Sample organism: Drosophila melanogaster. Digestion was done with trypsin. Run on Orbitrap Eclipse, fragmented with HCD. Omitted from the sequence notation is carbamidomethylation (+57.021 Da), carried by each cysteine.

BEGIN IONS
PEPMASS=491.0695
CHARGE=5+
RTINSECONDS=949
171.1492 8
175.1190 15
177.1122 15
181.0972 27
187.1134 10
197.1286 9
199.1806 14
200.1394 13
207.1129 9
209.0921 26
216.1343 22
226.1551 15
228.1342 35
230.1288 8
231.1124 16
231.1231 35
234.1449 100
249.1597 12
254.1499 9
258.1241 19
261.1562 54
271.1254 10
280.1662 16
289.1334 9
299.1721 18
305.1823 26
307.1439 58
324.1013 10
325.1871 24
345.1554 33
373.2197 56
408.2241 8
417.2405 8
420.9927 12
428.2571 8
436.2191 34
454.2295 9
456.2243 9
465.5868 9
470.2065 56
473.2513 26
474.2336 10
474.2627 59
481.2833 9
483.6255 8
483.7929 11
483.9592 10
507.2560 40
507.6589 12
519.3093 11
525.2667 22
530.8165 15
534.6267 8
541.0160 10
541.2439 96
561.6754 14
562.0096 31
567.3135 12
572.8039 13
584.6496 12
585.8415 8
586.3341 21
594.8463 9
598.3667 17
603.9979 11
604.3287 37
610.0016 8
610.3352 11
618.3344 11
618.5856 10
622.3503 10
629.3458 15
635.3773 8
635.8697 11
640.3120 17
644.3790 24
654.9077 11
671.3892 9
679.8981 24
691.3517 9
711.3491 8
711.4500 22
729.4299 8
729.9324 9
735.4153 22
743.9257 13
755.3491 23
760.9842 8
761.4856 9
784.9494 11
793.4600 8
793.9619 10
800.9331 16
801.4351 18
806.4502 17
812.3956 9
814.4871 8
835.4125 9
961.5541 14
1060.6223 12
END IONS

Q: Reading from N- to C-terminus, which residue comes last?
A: K (lysine).

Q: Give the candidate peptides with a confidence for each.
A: EPVQAVQVFGRKKTATAVAYCK, probability 0.99

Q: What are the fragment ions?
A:
| m/z | ion |
|---|---|
| 209.09 | b2-H2O |
| 271.13 | y4 2+ |
| 289.13 | y2-H2O |
| 299.17 | int(VQA) |
| 307.14 | y2 |
| 325.19 | int(PVQ) |
| 436.22 | b4-H2O |
| 454.23 | b4 |
| 470.21 | y3 |
| 507.26 | b5-H2O |
| 525.27 | b5 |
| 541.24 | y4 |
| 567.31 | y15 3+ |
| 610.00 | y16 3+ |
| 610.34 | y16 3+ isotope |
| 640.31 | y5 |
| 711.35 | y6 |
| 784.95 | b14 2+ |
| 800.93 | y14 2+ |
| 801.44 | y14 2+ isotope |
| 812.40 | y7 |

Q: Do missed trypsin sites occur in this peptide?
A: The missed-cleavage count is 3, with no cut after R11, K12 and K13.

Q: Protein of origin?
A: Small ribosomal subunit protein uS9 (RpS16, Q9W237), residues 7 to 28.

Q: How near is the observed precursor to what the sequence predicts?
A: Error +0.3 ppm vs. calculated m/z 491.0694.